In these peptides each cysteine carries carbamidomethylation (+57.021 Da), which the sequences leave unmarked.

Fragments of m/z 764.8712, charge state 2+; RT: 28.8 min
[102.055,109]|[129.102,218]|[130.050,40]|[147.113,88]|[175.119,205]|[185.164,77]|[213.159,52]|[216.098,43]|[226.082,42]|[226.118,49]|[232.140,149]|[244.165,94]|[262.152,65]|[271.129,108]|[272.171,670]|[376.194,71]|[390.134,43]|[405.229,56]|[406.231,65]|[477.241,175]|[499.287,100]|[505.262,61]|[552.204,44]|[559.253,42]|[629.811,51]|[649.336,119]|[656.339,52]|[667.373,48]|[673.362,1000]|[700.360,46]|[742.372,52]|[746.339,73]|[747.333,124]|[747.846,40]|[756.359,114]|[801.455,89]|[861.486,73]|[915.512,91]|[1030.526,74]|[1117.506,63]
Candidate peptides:
#1 (fo)-LENNDNKPVTNSR [90%]
Mods: formylation on the N-terminus | Formula: C61H101N21O25 | Calculated mass: 1527.7277 Da | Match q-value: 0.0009
Peak identities: y1 (175.119); y2 (262.152); y3 (376.194); y4 (477.241); y6 (673.362); y7 (801.455); y9 (1030.526); y11(2+) (629.811); b2 (271.129); y6-NH3 (656.339); parent-NH3(2+) (756.359); internal TN (216.098); imm. E (102.055)

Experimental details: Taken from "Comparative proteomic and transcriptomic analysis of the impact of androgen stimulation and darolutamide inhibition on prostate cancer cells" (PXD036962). Sample source (organism): Homo sapiens. Sample conditions: strain: VCaP; material: prostate cancer cell line. For digestion, trypsin was used. The peptide ions were fragmented by HCD; the mass spectrometer was Q Exactive Plus.